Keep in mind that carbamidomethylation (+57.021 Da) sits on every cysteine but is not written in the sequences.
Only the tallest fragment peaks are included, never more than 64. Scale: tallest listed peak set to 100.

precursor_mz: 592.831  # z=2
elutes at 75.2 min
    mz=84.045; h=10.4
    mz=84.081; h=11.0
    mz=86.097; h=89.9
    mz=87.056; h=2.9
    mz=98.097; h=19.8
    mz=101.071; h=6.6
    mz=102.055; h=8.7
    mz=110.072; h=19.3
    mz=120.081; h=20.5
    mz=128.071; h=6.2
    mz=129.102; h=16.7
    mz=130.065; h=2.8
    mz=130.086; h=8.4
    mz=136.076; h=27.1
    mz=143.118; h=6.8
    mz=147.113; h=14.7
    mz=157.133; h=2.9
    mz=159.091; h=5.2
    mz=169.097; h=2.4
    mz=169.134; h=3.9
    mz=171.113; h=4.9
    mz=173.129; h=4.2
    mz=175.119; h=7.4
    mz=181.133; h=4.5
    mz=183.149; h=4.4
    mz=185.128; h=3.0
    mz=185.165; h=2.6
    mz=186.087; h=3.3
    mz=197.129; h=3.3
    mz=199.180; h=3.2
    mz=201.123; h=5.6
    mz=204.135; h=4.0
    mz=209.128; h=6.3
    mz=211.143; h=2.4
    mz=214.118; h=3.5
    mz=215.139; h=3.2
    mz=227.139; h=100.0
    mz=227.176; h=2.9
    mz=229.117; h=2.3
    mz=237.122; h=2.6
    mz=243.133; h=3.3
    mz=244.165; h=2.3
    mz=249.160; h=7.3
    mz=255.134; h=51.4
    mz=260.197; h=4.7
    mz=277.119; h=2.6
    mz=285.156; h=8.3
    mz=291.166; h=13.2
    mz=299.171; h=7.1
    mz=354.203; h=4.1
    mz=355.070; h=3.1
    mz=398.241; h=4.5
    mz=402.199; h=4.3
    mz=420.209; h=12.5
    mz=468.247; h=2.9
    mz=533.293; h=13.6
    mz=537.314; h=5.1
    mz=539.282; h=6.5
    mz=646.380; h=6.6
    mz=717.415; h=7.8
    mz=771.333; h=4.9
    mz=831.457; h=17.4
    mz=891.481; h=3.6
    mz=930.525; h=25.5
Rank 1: (+26.02)-EVVNAIIESGK
Estimated confidence: 90%
Modified residues: an acetaldehyde adduct on the N-terminus | Intensity explained: 71% | Cleavages seen: 9 of 10 | Protein's organism: Homo sapiens | Neutral mass: 1183.647 Da | Order not fixed by the main ion series: E1-V2
Labelled peaks: 84.045: immonium E-H2O | 84.081: immonium K-NH3 | 86.097: immonium L/I | 87.056: immonium N | 102.055: immonium E | 128.071: a1 | 129.102: y1-H2O | 130.086: y1-NH3 | 147.113: y1 | 157.133: internal-AI-CO | 185.128: internal-AI | 186.087: internal-NA | 199.180: internal-II-CO | 204.135: y2 | 214.118: internal-VN | 215.139: internal-IE-CO | 227.139: a2 | 227.176: internal-II | 237.122: b2-H2O | 243.133: internal-IE | 255.134: b2 | 285.156: internal-VNA | 291.166: y3 | 299.171: internal-NAI | 354.203: b3 | 398.241: internal-VNAI | 402.199: y4-H2O | 420.209: y4 | 468.247: b4 | 533.293: y5 | 539.282: b5 | 646.380: y6 | 717.415: y7 | 831.457: y8 | 930.525: y9

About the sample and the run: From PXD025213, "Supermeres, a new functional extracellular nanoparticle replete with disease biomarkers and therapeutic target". The sample is from Homo sapiens. The digestion used trypsin. The spectra come from Q Exactive Plus, and fragmentation was by HCD.